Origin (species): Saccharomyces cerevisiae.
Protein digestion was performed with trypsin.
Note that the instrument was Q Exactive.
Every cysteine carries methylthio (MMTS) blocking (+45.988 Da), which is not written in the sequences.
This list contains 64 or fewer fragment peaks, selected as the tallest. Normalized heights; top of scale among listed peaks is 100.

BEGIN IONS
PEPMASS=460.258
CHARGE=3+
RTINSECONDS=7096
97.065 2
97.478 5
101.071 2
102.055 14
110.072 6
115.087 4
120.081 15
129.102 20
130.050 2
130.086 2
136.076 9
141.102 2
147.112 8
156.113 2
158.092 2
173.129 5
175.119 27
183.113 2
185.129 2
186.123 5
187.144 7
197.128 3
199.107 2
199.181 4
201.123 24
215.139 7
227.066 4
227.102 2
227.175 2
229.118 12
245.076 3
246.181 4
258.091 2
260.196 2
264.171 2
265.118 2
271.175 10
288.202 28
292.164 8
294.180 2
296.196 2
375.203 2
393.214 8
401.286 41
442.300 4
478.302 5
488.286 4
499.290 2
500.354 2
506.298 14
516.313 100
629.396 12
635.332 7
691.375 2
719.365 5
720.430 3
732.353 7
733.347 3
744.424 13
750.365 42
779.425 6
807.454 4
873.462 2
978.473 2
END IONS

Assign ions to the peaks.
y1+ +R at 175.119; y2+ +L at 288.202; y3+ +I at 401.286; y4+ +D at 516.313; y5+ +I at 629.396; y6+ +D at 744.424; y7+ +E at 873.462; b2+ +KY at 292.164; b3+ +T at 393.214; b4+ +I at 506.298; b5+ +E at 635.332; b6+ +D at 750.365; b8+ +ID at 978.473; y1-NH3+ at 158.092; y2-NH3+ at 271.175; y4-NH3+ at 499.290; b3-H2O+ at 375.203; b4-H2O+ at 488.286; b6-H2O+ at 732.353; a2+ at 264.171; a4+ at 478.302; TI-CO internal at 187.144; TI-H2O internal at 197.128; IL-CO internal at 199.181; DI-CO internal at 201.123; TI internal at 215.139; ED-H2O internal at 227.066; IL internal at 227.175; DI internal at 229.118; ED internal at 245.076; YT internal at 265.118; imm. E at 102.055; imm. Y at 136.076

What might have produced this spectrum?
KYTIEDIDILR, probability 0.99